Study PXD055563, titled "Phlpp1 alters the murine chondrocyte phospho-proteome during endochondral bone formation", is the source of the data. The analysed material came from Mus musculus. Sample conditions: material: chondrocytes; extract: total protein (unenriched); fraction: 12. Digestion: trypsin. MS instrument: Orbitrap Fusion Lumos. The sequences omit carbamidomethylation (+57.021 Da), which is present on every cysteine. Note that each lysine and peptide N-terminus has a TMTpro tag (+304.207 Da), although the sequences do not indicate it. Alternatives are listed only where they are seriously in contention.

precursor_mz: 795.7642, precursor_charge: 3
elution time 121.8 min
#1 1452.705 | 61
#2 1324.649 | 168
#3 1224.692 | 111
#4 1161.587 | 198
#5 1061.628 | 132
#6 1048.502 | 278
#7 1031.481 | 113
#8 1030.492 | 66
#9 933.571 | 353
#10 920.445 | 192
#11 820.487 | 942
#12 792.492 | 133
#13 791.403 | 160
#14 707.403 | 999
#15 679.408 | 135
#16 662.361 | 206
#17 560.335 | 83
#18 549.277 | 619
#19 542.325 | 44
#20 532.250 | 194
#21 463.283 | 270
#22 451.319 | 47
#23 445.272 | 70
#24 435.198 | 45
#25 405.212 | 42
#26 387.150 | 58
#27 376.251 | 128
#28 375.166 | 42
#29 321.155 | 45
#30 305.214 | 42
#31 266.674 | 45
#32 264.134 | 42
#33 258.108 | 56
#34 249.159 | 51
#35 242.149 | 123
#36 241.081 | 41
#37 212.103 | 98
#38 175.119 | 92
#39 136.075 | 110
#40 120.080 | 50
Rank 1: ASPFLLQYIQEEIPNYR (prob. 99%)
Elemental formula: C105[13C]7H170N24[15N]2O31
Theoretical neutral mass: 2384.2701 Da
Mass error: +0.3 ppm
Intensity explained: 97%
Peak labels: imm F at 120.08 | imm Y at 136.08 | y1 at 175.12 | internal PN at 212.10 | internal LQ at 242.15 | internal QE at 258.11 | tag ion at 305.21 | y2-17 at 321.16 | internal PNY at 375.17 | b1 at 376.25 | internal QEE at 387.15 | internal LQY at 405.21 | y3-17 at 435.20 | b2-18 at 445.27 | b2 at 463.28 | y4-17 at 532.25 | b3-18 at 542.33 | y4 at 549.28 | b3 at 560.34 | y5 at 662.36 | a4 at 679.41 | b4 at 707.40 | y6 at 791.40 | a5 at 792.49 | b5 at 820.49 | y7 at 920.45 | b6 at 933.57 | y8-18 at 1030.49 | y8-17 at 1031.48 | y8 at 1048.50 | b7 at 1061.63 | y9 at 1161.59 | b8 at 1224.69 | y10 at 1324.65 | y11 at 1452.71